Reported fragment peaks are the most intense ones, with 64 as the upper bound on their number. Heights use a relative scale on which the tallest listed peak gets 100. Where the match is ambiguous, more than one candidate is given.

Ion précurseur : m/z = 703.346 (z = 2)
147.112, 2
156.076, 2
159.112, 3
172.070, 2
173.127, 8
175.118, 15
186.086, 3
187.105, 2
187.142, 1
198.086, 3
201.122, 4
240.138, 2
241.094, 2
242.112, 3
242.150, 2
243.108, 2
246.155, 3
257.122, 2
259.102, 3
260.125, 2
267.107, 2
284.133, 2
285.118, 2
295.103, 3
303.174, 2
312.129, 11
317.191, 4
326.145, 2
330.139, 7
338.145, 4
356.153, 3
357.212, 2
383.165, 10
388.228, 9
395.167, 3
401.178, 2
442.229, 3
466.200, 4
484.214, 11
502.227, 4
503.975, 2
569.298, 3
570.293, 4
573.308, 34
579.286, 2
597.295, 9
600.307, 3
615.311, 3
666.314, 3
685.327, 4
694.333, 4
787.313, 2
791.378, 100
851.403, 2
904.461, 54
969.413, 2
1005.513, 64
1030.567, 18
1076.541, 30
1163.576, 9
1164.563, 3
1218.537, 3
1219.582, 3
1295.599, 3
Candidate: none found
Observed mass: 1404.677 Da

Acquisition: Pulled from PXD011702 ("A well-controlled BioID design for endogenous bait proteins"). The sample was sourced from Homo sapiens. Conditions of this sample: strain: HCT116; material: cells; treatment: doxorubicin and biotin; dose: doxorubicin 1 µM; biotin 50 µM; time: 24 h; medium: McCoy's 5A with dialyzed FBS; extract: streptavidin enrichment of biotinylated proteins. The protease used was trypsin. Instrument of acquisition: Q Exactive. Fragment m/z values are singly charged equivalents where a charge could be assigned, and as recorded otherwise.